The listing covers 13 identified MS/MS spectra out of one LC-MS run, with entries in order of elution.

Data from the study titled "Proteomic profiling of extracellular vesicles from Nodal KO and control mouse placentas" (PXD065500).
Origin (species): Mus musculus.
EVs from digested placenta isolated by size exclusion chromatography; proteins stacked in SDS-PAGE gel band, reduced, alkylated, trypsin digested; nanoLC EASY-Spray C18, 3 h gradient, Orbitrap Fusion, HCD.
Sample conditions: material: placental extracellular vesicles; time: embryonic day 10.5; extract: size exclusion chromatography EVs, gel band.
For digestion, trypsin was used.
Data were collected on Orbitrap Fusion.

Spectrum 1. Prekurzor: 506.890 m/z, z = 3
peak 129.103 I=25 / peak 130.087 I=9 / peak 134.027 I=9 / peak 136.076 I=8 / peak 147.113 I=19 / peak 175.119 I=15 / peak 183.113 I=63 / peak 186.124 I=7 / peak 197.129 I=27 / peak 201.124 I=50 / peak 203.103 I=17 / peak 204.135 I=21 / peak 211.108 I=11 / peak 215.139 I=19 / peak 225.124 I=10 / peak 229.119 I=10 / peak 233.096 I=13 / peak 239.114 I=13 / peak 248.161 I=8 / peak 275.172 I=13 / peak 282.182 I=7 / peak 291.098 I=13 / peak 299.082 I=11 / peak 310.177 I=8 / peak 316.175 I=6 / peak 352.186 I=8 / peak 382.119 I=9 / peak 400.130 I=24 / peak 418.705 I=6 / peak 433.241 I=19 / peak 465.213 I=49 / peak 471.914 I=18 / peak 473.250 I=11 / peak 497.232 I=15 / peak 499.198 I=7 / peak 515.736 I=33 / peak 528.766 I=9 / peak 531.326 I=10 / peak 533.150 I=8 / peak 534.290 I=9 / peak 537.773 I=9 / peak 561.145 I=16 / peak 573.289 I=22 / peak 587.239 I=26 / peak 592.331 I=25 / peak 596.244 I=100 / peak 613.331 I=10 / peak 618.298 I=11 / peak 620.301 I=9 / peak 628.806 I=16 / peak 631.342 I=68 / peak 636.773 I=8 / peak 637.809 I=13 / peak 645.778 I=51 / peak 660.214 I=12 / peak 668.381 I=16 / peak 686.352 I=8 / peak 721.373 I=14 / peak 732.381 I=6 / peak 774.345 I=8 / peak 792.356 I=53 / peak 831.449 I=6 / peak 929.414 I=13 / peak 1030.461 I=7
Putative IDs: {"EVVC[+58.0055]THC[+58.0055]PTGTAGK": "90%"}
Assignments:
129.10: y1-18
130.09: y1-17
147.11: y1
186.12: y2-18
201.12: a2
204.14: y2
211.11: b2-18
229.12: b2
239.11: int TH
275.17: y3
299.08: int HC[+58.0055]
310.18: b3-18
316.18: y7^2
382.12: int C[+58.0055]TH-18
400.13: int C[+58.0055]TH
433.24: y5
465.21: y9^2
499.20: int VC[+58.0055]TH
515.74: y10^2
534.29: y6
561.15: int C[+58.0055]THC[+58.0055]
587.24: y11-18^2
596.24: y11^2
613.33: y7-18
631.34: y7
636.77: y12-18^2
645.78: y12^2
774.35: y8-18
792.36: y8
929.41: y9
1030.46: y10

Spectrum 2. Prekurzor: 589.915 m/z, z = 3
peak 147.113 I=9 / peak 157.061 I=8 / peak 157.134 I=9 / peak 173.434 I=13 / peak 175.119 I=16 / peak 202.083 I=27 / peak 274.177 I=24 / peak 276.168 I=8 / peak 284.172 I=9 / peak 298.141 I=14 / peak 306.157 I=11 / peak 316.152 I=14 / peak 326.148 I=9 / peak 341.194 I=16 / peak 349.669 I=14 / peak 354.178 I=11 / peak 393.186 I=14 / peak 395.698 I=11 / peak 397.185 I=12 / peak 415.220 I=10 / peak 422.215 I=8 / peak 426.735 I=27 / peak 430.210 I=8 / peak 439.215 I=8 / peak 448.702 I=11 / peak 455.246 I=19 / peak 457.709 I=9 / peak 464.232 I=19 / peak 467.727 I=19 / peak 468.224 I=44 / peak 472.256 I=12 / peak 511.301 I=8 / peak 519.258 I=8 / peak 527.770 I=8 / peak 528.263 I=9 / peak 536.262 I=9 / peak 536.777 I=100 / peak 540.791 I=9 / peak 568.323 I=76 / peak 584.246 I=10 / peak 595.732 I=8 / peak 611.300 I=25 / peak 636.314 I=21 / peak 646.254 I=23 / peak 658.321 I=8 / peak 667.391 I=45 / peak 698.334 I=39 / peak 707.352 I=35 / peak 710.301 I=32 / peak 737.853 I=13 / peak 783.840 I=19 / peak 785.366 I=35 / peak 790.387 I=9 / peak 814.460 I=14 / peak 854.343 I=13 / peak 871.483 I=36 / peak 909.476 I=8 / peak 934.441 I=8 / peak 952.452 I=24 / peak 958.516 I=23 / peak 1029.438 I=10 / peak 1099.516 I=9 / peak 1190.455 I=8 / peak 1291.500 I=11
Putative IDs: {"SNFKTC[+58.0055]DESSFC[+58.0055]KR": "90%"}
Assignments:
175.12: y1
202.08: b2
306.16: y4^2
349.67: y5^2
393.19: y6^2
448.70: y7-18^2
457.71: y7^2
464.23: y3
584.25: p-17^3
595.73: y9^2
611.30: y4
646.25: y10^2
698.33: y5
710.30: y11^2
783.84: y12^2
785.37: y6
854.34: b7
1029.44: y8
1190.46: y9
1291.50: y10
Likely also present: TSHAAPAATSGFVGAVGHK, 3+, precursor 589.30. Ions: y1 147.11, y2 284.17, b3 326.15, y3 341.19, b4 397.19, b5 468.22, y5 511.30, y6 568.32, b7 636.31, y7 667.39, b8 707.35, y8 814.46, y9 871.48, b11 952.45, y10 958.52, b12 1099.52

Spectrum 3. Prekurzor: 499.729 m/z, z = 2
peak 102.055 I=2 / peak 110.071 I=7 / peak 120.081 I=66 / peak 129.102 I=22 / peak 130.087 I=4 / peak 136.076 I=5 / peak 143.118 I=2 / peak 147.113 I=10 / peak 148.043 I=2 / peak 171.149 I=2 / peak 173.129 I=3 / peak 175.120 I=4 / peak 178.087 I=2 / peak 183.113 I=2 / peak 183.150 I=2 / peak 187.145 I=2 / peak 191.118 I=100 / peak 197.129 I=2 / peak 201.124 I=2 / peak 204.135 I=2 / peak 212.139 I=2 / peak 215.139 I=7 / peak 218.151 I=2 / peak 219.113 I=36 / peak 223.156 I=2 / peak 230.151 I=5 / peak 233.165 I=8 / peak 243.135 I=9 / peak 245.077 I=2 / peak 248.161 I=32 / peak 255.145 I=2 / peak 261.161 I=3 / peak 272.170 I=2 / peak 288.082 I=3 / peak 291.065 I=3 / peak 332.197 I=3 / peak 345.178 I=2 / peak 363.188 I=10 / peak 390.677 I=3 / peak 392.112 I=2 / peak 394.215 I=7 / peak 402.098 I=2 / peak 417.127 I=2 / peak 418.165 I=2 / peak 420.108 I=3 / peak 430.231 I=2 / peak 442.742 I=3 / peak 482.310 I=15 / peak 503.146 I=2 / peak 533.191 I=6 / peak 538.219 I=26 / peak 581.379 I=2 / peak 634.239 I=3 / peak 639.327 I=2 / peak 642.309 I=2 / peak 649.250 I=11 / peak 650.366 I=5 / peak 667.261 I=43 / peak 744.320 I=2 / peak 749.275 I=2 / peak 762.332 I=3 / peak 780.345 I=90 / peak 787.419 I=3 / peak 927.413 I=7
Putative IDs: {"AM[+15.9949]IEEFDK": "90%"}
Order not fixed by the main ion series: I3-D7
Assignments:
102.06: E immonium
120.08: F immonium
129.10: y1-18
130.09: y1-17
147.11: y1
390.68: y6^2
927.41: y7

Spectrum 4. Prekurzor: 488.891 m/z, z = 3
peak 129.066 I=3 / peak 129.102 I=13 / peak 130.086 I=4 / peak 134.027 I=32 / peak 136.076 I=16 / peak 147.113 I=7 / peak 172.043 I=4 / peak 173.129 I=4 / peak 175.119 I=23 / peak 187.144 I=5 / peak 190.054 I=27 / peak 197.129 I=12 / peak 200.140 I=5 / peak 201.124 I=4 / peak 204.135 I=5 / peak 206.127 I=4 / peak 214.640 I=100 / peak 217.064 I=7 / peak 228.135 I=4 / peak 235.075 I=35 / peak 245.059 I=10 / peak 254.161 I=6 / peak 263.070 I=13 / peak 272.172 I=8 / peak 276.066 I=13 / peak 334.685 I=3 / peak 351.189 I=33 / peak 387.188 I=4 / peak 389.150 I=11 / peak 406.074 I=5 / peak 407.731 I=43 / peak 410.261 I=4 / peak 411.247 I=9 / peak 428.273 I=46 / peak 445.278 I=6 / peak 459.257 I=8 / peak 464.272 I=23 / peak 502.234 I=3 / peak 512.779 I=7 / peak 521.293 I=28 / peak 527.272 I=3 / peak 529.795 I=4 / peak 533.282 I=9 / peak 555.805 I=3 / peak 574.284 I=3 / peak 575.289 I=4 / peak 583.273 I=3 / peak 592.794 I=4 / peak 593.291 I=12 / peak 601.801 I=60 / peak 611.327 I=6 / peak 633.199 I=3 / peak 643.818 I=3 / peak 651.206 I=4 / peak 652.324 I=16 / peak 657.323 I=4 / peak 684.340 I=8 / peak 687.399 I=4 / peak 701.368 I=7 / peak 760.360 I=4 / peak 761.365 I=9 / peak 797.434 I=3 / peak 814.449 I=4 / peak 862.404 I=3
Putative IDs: {"C[+58.0055]TC[+58.0055]NLLGTDPRR": "90%"}
Assignments:
134.03: a1
175.12: y1
200.14: int NL-28
206.13: y3-17^2
214.64: y3^2
228.14: int NL
235.08: a2
245.06: b2-18
254.16: int PR
263.07: b2
276.07: int C[+58.0055]N
351.19: y6^2
387.19: int LGTD
389.15: int C[+58.0055]NL
406.07: b3-18
407.73: y7^2
410.26: y3-18
411.25: y3-17
428.27: y3
464.27: y8^2
502.23: int C[+58.0055]NLL
512.78: y9-17^2
521.29: y9^2
592.79: y10-18^2
593.29: y10-17^2
601.80: y10^2
633.20: b5-18
643.82: y11-17^2
651.21: b5
652.32: y11^2
684.34: y6-17
701.37: y6
797.43: y7-17
814.45: y7

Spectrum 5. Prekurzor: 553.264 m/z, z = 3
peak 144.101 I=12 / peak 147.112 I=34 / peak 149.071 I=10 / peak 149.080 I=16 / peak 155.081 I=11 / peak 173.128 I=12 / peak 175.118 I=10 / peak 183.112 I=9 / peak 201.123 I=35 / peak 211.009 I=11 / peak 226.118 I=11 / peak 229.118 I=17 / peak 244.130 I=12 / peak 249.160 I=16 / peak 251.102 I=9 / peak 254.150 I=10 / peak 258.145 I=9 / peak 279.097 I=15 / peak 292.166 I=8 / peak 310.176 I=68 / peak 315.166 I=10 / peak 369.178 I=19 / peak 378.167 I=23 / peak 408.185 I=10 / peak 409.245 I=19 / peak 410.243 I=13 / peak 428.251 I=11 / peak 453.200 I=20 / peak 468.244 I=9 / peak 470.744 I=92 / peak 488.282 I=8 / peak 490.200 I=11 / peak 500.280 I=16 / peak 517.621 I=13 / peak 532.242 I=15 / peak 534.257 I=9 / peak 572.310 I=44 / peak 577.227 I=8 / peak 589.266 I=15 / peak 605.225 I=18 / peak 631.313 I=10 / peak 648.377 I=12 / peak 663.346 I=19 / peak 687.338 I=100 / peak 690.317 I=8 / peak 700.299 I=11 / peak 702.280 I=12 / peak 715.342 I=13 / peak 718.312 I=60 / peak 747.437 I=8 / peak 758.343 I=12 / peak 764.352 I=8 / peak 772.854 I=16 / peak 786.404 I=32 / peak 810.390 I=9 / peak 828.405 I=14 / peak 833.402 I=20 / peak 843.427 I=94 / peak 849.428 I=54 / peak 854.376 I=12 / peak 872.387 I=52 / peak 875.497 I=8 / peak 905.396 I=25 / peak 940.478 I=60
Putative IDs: {"LDKAC[+58.0055]EPGVDYVYK": "90%"}
Assignments:
147.11: y1
155.08: int PG
201.12: a2
229.12: b2
244.13: int DK
251.10: int DY-28
254.15: int PGV
279.10: int DY
292.17: y2-18
310.18: y2
315.17: int DKA
369.18: int PGVD
378.17: int VDY
408.19: b7^2
409.25: y3
410.24: b4-18
428.25: b4
470.74: y8^2
490.20: int KAC[+58.0055]E
532.24: int PGVDY
572.31: y4
589.27: b5
631.31: int PGVDYV
687.34: y5
690.32: a6
700.30: b6-18
715.34: y12^2
718.31: b6
772.85: y13^2
786.40: y6
843.43: y7
854.38: b8-18
872.39: b8
940.48: y8

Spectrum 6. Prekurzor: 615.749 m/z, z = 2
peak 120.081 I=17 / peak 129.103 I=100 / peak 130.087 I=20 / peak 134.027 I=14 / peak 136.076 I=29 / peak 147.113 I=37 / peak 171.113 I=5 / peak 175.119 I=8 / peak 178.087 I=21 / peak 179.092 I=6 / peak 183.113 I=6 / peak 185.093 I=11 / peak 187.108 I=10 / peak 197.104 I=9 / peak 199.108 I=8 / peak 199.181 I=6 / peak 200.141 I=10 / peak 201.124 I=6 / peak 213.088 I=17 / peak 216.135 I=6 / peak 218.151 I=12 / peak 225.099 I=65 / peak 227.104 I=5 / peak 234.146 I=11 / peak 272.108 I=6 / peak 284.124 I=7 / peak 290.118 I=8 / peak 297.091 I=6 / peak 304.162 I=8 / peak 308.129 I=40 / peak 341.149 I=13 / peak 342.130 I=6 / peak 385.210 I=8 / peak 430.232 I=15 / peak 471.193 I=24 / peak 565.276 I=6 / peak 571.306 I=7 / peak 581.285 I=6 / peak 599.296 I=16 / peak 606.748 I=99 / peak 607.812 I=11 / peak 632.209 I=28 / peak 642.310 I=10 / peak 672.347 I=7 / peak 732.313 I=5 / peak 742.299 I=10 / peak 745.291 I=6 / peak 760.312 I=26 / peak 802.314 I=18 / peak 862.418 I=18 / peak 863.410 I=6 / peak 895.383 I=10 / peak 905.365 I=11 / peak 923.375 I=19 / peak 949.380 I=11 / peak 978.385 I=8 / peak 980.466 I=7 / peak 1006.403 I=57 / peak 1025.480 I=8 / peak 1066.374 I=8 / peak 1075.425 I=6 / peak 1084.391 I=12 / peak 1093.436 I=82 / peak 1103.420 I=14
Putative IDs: {"HSGFGLC[+58.0055]YC[+58.0055]K": "90%"}
Assignments:
120.08: F immonium
129.10: y1-18
130.09: y1-17
136.08: Y immonium
147.11: y1
171.11: int GL
197.10: a2
225.10: b2
290.12: y2-18
308.13: y2
471.19: y3
571.31: a6
581.29: b6-18
599.30: b6
606.75: p-18^2
632.21: y4
732.31: a7
742.30: b7-18
745.29: y5
760.31: b7
802.31: y6
895.38: a8
905.37: b8-18
923.38: b8
949.38: y7
1006.40: y8
1066.37: b9-18
1075.43: y9-18
1084.39: b9
1093.44: y9

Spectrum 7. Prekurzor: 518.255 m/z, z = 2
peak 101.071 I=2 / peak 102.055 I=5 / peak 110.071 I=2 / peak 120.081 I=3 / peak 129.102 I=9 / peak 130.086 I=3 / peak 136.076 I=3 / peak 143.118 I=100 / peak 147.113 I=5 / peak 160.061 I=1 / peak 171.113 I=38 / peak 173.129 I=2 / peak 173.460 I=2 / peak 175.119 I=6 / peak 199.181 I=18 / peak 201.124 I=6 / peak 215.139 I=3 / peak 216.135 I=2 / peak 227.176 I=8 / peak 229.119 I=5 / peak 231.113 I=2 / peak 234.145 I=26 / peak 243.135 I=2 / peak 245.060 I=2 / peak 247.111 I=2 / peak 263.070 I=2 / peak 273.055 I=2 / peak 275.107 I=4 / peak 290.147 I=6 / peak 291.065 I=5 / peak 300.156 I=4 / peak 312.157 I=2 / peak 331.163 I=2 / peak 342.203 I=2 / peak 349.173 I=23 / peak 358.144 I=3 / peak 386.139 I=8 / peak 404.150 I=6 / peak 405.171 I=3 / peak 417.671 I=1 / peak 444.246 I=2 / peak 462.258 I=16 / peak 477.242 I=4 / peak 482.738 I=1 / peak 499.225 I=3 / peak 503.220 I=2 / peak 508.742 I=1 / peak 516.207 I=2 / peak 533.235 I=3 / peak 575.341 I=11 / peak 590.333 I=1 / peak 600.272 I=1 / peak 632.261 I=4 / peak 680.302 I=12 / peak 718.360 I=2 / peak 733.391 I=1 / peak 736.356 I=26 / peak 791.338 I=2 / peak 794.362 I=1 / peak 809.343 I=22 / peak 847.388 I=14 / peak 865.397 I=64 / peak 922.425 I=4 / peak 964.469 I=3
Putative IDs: {"AVEC[+58.0055]LLDSK": "90%"}
Assignments:
102.06: E immonium
129.10: y1-18
130.09: y1-17
143.12: a2
147.11: y1
171.11: b2
199.18: int LL-28
201.12: int VE-28
216.14: y2-18
227.18: int LL
229.12: int VE
234.15: y2
247.11: int C[+58.0055]L-28
263.07: int EC[+58.0055]-28
273.06: int EC[+58.0055]-18
275.11: int C[+58.0055]L
291.07: int EC[+58.0055]
300.16: b3
331.16: y3-18
342.20: int LLD
349.17: y3
386.14: int EC[+58.0055]L-18
404.15: int EC[+58.0055]L
444.25: y4-18
462.26: y4
482.74: y8^2
503.22: int VEC[+58.0055]L
575.34: y5
736.36: y6
847.39: y7-18
865.40: y7
964.47: y8

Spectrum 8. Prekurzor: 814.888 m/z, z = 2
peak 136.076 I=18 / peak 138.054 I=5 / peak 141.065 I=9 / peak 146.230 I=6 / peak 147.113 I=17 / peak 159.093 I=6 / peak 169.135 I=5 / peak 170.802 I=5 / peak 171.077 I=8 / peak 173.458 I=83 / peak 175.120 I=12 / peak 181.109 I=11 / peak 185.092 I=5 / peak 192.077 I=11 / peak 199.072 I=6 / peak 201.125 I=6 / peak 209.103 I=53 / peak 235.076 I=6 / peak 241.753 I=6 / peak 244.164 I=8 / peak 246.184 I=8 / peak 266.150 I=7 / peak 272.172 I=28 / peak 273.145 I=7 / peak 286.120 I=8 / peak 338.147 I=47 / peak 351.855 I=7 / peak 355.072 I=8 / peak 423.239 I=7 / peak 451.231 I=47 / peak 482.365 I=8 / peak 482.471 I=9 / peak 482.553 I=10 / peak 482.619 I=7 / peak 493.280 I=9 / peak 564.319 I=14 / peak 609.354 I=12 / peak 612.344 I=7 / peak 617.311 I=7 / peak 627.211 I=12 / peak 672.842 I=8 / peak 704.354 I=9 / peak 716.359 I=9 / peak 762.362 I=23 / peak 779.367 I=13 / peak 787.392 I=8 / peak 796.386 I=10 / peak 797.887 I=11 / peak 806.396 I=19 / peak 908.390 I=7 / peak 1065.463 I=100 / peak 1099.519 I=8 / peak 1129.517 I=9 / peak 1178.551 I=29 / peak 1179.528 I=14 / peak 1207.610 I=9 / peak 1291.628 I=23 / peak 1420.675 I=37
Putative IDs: {"AHEILPELVC[+58.0055]C[+58.0055]SAK": "90%"}
Assignments:
147.11: y1
181.11: a2
201.13: y2-17
209.10: b2
338.15: b3
423.24: a4
451.23: b4
493.28: int HEIL
564.32: b5
627.21: y5
779.37: y13^2
1065.46: y9
1178.55: y10
1291.63: y11
1420.68: y12

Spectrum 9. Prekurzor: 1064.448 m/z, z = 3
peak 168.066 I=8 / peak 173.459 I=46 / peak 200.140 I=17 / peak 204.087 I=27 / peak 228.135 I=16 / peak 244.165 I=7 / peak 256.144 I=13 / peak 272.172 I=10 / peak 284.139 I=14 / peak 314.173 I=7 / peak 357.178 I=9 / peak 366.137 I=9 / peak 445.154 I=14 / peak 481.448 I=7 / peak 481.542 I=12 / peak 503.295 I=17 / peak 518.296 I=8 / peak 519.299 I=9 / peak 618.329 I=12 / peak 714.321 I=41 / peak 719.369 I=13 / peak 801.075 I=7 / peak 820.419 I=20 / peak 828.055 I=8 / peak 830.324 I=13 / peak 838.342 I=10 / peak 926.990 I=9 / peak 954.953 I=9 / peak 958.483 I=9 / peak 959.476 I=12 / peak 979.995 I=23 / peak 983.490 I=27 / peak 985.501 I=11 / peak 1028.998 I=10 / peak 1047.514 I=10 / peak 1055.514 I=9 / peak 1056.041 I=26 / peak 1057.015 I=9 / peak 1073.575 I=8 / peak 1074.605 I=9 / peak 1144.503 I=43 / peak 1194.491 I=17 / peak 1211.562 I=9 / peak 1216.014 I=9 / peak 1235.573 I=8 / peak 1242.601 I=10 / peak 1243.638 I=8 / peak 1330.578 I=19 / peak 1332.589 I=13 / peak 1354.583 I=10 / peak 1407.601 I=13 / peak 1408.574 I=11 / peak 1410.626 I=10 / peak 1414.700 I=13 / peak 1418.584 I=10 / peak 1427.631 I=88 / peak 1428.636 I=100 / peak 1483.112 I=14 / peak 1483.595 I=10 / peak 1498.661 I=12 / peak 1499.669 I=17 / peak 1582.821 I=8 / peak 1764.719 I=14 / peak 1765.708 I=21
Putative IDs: {"NLEENYC[+58.0055]RNPDGETAPWC[+58.0055]YTTDSQLR": "90%"}
Assignments:
200.14: a2
228.14: b2
357.18: b3
445.15: int PWC[+58.0055]
503.30: y4
618.33: y5
714.32: y11^2
719.37: y6
820.42: y7
838.34: b14-18^2
983.49: y8
1144.50: y9
1194.49: b9
1330.58: y10
1427.63: y11
1428.64: y11 13C
1498.66: y12
1499.67: y12 13C
1764.72: b15
1765.71: b15 13C

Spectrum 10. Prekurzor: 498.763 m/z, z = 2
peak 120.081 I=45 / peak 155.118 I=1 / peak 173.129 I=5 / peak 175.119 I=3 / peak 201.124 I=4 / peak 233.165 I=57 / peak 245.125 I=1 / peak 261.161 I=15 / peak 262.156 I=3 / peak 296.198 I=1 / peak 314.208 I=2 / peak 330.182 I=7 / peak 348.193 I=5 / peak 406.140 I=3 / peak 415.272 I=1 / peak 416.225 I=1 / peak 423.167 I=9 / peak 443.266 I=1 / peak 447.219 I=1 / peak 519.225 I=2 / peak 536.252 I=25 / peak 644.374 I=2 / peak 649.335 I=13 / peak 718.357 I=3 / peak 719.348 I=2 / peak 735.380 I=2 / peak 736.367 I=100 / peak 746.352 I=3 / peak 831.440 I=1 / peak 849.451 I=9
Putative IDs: {"FLSILC[+58.0055]SR": "90%"}
Assignments:
120.08: F immonium
173.13: int LS-28
175.12: y1
201.12: int LS
233.17: a2
245.13: y2-17
261.16: b2
296.20: int LSI-18
314.21: int LSI
330.18: b3-18
348.19: b3
406.14: y3-17
416.23: y7-18^2
423.17: y3
443.27: b4-18
519.23: y4-17
536.25: y4
649.34: y5
718.36: y6-18
719.35: y6-17
735.38: b6
736.37: y6
831.44: y7-18
849.45: y7

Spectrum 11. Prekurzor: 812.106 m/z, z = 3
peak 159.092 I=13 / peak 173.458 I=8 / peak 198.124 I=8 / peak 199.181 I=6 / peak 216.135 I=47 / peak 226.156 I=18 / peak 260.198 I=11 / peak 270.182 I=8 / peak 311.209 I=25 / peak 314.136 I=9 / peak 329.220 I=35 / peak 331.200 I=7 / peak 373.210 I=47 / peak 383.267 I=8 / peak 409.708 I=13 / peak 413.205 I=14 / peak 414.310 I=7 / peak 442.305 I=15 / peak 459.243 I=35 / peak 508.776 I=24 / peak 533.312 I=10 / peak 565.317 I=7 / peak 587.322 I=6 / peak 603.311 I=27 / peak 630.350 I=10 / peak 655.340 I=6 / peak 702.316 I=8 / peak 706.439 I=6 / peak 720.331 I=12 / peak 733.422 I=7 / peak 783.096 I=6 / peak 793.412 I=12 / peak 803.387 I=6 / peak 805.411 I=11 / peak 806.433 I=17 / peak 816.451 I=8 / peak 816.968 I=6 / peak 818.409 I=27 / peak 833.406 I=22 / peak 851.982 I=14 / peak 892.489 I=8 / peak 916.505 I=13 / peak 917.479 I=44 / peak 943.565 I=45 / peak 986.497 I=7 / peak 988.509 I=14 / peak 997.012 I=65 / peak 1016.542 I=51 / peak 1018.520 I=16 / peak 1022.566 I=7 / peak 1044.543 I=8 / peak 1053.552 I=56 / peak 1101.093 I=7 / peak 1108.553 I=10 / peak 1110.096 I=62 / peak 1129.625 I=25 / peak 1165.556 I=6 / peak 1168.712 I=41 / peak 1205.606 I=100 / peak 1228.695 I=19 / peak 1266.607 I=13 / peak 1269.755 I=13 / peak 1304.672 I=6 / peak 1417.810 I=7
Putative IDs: {"SKLIC[+58.0055]EATNFTPKPITVSWLK": "90%"}
Assignments:
159.09: W immonium
198.12: b2-18
216.14: b2
226.16: int PK
260.20: y2
311.21: b3-18
329.22: b3
414.31: a4
442.31: b4
533.31: y4
733.42: y6
783.10: y20^3
806.43: p-17^3
851.98: y15^2
916.51: y16^2
943.57: y8
997.01: y17^2
1044.54: y18-18^2
1053.55: y18^2
1101.09: y19-18^2
1110.10: y19^2
1165.56: b10
1168.71: y10
1266.61: b11
1269.76: y11

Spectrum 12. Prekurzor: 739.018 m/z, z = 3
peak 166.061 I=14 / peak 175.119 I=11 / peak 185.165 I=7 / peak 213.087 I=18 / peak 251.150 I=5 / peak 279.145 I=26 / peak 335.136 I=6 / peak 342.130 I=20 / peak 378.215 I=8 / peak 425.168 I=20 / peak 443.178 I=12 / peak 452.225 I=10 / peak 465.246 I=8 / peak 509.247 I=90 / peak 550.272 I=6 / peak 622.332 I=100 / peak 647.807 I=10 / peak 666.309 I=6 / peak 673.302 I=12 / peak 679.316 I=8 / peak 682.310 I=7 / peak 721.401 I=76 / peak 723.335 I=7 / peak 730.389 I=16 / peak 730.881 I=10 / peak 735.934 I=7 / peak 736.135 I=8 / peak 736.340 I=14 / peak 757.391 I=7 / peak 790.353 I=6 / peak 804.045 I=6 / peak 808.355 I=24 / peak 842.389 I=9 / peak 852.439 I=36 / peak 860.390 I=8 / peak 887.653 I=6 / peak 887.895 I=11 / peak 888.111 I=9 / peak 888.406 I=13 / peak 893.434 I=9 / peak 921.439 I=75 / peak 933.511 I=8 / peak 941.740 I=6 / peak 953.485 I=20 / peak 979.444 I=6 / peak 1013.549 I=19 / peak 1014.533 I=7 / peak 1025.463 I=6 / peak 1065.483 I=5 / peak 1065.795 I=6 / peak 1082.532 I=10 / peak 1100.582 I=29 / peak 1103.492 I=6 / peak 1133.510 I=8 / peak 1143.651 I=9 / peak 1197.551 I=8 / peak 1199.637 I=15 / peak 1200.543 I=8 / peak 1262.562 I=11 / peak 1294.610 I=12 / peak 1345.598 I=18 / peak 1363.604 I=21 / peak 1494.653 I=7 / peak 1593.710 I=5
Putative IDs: {"KC[+58.0055]FIEEIPDETMVIGNYR": "90%"}
Assignments:
175.12: y1
213.09: int PD
335.14: int GNY
342.13: int PDE
443.18: int PDET
452.23: y3
509.25: y4
550.27: b4
622.33: y5
647.81: y11^2
673.30: b11-18^2
679.32: b5
682.31: b11^2
721.40: y6
790.35: b6-18
808.36: b6
852.44: y7
893.43: a7
921.44: b7
953.49: y8
1082.53: y9
1133.51: b9
1197.55: y10
1262.56: b10
1294.61: y11
1345.60: b11-18
1363.60: b11
1494.65: b12
1593.71: b13

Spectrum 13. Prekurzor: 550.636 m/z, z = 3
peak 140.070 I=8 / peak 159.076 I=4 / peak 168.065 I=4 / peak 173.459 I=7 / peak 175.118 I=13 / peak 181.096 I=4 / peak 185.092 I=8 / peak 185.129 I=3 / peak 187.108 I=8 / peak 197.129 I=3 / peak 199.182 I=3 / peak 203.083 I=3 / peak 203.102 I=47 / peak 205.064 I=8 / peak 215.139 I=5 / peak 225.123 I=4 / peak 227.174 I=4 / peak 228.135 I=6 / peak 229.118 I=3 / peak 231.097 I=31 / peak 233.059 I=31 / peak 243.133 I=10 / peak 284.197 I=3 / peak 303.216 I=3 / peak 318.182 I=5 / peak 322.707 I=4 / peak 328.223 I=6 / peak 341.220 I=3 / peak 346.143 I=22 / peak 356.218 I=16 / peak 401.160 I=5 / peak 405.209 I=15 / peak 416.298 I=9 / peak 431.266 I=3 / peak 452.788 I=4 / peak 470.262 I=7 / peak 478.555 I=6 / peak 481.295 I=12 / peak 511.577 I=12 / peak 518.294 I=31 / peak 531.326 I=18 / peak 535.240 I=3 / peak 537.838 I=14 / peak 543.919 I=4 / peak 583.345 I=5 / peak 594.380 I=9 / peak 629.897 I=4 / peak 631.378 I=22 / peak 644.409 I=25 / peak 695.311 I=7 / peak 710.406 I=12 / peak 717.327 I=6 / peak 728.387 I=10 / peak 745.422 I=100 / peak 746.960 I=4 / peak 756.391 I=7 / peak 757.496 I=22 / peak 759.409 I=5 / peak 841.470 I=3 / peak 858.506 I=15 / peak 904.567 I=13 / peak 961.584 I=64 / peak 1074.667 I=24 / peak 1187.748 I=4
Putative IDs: {"TEC[+58.0055]ALLGFLLDLKR": "90%"}
Assignments:
175.12: y1
185.13: int AL
199.18: int LL-28
203.10: a2
205.06: int C[+58.0055]A-28
227.17: int LL
229.12: int LD
231.10: b2
233.06: int C[+58.0055]A
284.20: int LLG
303.22: y2
318.18: int LGF
322.71: y5^2
346.14: int C[+58.0055]AL
416.30: y3
431.27: int LLGF
452.79: y7^2
481.30: y8^2
531.33: y4
537.84: y9^2
594.38: y10^2
629.90: y11^2
644.41: y5
710.41: y12^2
757.50: y6
904.57: y7
961.58: y8
1074.67: y9
1187.75: y10